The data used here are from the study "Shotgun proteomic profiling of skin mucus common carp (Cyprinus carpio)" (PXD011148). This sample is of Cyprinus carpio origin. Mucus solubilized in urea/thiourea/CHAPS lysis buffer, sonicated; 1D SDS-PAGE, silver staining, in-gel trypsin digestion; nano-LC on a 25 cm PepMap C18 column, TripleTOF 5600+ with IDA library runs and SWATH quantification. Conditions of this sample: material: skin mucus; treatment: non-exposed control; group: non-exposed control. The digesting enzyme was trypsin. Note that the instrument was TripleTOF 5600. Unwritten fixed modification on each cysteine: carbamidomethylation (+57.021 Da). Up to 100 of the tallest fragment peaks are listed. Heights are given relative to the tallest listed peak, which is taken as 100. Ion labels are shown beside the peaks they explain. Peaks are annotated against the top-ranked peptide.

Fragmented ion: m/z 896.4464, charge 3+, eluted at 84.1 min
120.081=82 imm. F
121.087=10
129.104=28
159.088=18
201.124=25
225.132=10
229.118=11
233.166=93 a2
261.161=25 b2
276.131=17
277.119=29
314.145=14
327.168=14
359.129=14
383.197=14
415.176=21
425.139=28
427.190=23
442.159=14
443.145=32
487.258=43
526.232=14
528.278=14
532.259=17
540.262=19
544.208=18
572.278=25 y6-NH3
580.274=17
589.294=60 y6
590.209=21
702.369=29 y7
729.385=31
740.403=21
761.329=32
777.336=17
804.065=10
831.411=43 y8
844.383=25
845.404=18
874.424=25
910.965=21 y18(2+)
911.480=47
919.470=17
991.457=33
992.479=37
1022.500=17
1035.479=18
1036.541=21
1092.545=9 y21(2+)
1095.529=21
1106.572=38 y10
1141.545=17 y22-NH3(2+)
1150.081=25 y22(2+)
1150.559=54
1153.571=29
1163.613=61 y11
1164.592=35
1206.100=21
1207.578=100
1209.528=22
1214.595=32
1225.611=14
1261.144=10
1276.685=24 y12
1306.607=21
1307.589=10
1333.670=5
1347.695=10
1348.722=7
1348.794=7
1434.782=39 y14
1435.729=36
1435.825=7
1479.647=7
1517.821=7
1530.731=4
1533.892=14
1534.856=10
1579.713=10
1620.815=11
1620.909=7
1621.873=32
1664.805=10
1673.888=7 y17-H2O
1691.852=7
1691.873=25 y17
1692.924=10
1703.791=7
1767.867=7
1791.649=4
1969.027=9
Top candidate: LFQDDTFEASVSALGFKELGPNSSK, 0.99
Modified residues: none | Formula: C120H183N29O41 | Monoisotopic mass: 2686.3126 Da | Mass error: +1.8 ppm | Explained intensity: 30% | Neutral mass: 2686.317 Da | Residues whose order the peaks leave open: L1-F2, D5-F7, A9-V11, S12-A13, F16-K17, G20-K25